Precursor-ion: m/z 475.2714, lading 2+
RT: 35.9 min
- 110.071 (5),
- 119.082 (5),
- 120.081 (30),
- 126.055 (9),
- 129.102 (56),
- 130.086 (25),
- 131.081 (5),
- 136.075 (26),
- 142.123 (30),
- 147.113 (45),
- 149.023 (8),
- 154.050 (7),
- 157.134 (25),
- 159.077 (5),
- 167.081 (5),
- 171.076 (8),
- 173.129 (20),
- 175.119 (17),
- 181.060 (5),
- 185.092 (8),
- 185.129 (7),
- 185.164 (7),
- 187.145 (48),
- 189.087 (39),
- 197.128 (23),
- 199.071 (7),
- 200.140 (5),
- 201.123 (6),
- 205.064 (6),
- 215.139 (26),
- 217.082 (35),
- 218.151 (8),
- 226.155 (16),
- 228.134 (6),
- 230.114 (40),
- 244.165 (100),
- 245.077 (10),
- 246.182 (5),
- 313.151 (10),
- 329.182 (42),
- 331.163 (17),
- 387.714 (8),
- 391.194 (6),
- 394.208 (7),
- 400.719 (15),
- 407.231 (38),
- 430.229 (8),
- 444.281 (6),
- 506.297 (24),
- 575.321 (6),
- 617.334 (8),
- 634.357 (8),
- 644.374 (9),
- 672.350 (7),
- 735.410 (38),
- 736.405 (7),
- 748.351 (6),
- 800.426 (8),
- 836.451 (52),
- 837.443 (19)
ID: ITTQVYPK
Probability correct: 99%
Modified residues: none | Calculated mass: 948.5280 Da | Error: +0.2 ppm | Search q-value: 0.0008 | Species: Solanum lycopersicum | Observed mass: 948.528 Da
Peak annotations:
| m/z | ion |
|---|---|
| 147.113 | y1 |
| 244.165 | y2 |
| 407.231 | y3 |
| 506.297 | y4 |
| 634.357 | y5 |
| 735.410 | y6 |
| 836.451 | y7 |
| 215.139 | b2 |
| 129.102 | y1-H2O |
| 130.086 | y1-NH3 |
| 226.155 | y2-H2O |
| 617.334 | y5-NH3 |
| 197.128 | b2-H2O |
| 187.145 | a2 |
| 200.140 | internal QV-CO |
| 228.134 | internal QV |
| 230.114 | internal TQ |
| 313.151 | internal TTQ-H2O |
| 329.182 | internal TQV |
| 331.163 | internal TTQ |
| 391.194 | internal QVY |
| 430.229 | internal TTQV |
| 136.075 | immonium Y |

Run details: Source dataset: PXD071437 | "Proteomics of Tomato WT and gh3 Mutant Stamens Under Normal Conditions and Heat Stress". The sample was prepared from Solanum lycopersicum. Conditions of this sample: strain: Micro-Tom; material: stamens from 10 mm floral buds. Proteins were cut into peptides with trypsin. The mass spectrometer was Q Exactive.